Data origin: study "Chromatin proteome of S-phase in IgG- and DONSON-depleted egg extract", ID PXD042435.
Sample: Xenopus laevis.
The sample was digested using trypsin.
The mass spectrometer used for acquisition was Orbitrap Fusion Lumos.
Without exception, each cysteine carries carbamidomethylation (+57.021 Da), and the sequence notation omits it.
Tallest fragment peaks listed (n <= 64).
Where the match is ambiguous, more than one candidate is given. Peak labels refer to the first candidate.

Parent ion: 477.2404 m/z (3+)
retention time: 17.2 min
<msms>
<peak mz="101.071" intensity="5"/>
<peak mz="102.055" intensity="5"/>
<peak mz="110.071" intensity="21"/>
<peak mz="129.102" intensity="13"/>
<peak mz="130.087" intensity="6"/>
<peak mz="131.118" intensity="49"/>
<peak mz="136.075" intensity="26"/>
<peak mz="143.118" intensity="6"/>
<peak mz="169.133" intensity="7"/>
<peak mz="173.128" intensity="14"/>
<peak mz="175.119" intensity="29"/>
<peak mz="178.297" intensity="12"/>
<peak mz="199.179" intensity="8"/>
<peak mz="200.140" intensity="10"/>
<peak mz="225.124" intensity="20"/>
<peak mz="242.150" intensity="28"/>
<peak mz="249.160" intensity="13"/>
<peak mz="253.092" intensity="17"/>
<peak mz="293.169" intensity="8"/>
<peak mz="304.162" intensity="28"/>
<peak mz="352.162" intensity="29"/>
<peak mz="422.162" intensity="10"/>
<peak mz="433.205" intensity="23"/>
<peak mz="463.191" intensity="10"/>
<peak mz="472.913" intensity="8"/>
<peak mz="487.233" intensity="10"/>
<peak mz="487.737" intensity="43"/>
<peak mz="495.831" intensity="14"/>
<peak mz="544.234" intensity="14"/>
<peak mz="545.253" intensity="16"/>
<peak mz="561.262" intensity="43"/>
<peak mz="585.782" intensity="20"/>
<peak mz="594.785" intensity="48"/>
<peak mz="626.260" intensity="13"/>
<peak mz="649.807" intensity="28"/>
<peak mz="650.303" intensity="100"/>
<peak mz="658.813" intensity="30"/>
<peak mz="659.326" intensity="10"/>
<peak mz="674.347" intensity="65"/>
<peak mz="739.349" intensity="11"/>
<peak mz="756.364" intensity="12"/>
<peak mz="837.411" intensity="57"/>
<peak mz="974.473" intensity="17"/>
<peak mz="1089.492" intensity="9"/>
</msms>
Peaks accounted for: {"imm Q": 101.071, "imm E": 102.055, "imm H": 110.071, "imm Y": 136.075, "y1": 175.119, "b2-NH3": 225.124, "b2": 242.150, "DH internal": 253.092, "y2": 304.162, "VDH internal": 352.162, "y3": 433.205, "y7^2": 487.737, "y4-NH3": 544.234, "y8^2": 545.253, "y4": 561.262, "y9-H2O^2": 585.782, "y9^2": 594.785, "y10-H2O^2": 649.807, "y10-NH3^2": 650.303, "y10^2": 658.813, "y5": 674.347, "b6-NH3": 739.349, "b6": 756.364, "y6": 837.411, "y7": 974.473, "y8": 1089.492}
Candidate: LQVDHYIQEER [0.99]
Modified residues: none | Molecular formula: C62H96N18O21 | Calculated mass: 1428.6997 Da | Bonds covered: 10 of 10 | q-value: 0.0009 | Observed mass: 1428.699 Da | Order not fixed by the main ion series: none